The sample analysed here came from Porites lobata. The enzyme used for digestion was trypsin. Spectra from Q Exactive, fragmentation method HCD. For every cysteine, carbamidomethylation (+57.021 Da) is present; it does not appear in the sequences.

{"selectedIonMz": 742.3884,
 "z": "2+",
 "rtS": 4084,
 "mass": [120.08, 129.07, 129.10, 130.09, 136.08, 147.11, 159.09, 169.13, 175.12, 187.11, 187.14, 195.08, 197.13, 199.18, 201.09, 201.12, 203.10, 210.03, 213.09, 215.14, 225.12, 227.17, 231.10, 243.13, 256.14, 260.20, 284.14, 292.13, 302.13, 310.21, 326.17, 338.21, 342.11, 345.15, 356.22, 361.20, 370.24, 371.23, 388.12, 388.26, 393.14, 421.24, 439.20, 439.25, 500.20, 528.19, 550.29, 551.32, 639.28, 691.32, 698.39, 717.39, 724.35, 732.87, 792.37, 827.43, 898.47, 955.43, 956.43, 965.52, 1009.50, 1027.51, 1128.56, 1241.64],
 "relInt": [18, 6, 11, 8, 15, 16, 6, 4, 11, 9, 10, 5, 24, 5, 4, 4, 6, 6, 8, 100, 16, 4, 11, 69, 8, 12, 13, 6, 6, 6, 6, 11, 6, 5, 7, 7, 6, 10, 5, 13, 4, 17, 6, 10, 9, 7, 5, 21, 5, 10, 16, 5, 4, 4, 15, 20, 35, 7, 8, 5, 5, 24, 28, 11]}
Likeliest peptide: ELLTEAEFYQIK
Certainty: 99%
Next best: nothing close
Elemental formula: C69H106N14O22
Explained intensity: 68%
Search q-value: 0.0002
Precursor neutral mass: 1482.762 Da
Order taken from the database: E1-L2
Labelled peaks: 147.11 -> y1 | 260.20 -> y2 | 388.26 -> y3 | 551.32 -> y4 | 698.39 -> y5 | 827.43 -> y6 | 898.47 -> y7 | 1027.51 -> y8 | 1128.56 -> y9 | 1241.64 -> y10 | 243.13 -> b2 | 356.22 -> b3 | 129.10 -> y1-H2O | 130.09 -> y1-NH3 | 370.24 -> y3-H2O | 371.23 -> y3-NH3 | 1009.50 -> y8-H2O | 225.12 -> b2-H2O | 338.21 -> b3-H2O | 439.25 -> b4-H2O | 215.14 -> a2 | 199.18 -> int. LL-CO | 201.09 -> int. EA | 203.10 -> int. TE-CO | 213.09 -> int. TE-H2O | 227.17 -> int. LL | 231.10 -> int. TE | 292.13 -> int. YQ | 302.13 -> int. TEA | 439.20 -> int. FYQ | 120.08 -> immonium F | 136.08 -> immonium Y